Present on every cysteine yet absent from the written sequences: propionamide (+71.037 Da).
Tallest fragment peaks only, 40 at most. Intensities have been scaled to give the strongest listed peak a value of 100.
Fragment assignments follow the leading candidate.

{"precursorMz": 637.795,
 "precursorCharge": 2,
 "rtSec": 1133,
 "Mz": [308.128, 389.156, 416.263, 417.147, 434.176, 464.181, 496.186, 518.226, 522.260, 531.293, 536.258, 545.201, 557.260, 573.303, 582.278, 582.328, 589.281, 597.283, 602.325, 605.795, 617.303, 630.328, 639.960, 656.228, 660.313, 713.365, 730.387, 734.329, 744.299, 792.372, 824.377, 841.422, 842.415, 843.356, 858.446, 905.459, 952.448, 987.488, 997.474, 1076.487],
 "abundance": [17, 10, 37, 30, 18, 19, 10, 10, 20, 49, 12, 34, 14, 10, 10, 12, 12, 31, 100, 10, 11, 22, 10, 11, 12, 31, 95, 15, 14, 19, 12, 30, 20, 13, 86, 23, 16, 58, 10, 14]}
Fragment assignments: y3+ at 416.263, y4+ at 531.293, y5+ at 602.325, y6+ at 730.387, y7+ at 858.446, y8+ at 987.488, b3+ at 417.147, b4+ at 545.201, b6+ at 744.299, y6-NH3+ at 713.365, y7-NH3+ at 841.422, b5-NH3+ at 656.228
Rank 1: (fo)-MQEQQADLQR - high
PTMs: formylation on the N-terminus; Monoisotopic mass: 1273.5721 Da; Share of listed intensity explained: 58%; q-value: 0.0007; From protein: Dynactin subunit 1 (DCTN1, Q14203); Protein's organism: Homo sapiens; Order taken from the database: M1-Q2, L8-R10

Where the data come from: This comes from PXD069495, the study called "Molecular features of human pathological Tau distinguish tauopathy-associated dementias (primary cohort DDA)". Organism of origin: Homo sapiens. The protease here was trypsin. Recorded on timsTOF Pro.